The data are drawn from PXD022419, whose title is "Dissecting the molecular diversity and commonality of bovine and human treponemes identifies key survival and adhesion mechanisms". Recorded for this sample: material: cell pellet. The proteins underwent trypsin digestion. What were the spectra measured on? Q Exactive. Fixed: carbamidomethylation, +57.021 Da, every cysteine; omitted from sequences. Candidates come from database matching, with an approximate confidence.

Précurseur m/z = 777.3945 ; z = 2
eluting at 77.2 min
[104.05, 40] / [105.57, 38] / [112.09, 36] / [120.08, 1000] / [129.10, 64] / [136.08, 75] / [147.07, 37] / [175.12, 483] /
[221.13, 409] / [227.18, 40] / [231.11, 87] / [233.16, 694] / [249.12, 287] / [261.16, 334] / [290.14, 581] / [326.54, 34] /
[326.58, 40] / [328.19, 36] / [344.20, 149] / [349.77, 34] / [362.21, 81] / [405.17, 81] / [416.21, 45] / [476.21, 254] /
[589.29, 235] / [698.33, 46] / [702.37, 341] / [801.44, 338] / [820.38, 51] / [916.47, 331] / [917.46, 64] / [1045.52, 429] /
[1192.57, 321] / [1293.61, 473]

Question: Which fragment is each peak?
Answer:
y1	175.12
y2	290.14
y3	405.17
y4	476.21
y5	589.29
y6	702.37
y7	801.44
y8	916.47
y9	1045.52
y10	1192.57
y11	1293.61
b2	261.16
b3	362.21
b3-H2O	344.20
a2	233.16
internal FT-CO	221.13
internal LI	227.18
internal FT-H2O	231.11
internal FT	249.12
internal DVL	328.19
Imm-R-NH3	112.09
Imm-F	120.08

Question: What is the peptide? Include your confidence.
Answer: LFTFEDVLIADDR
Probability correct: 99%
Next best: n/a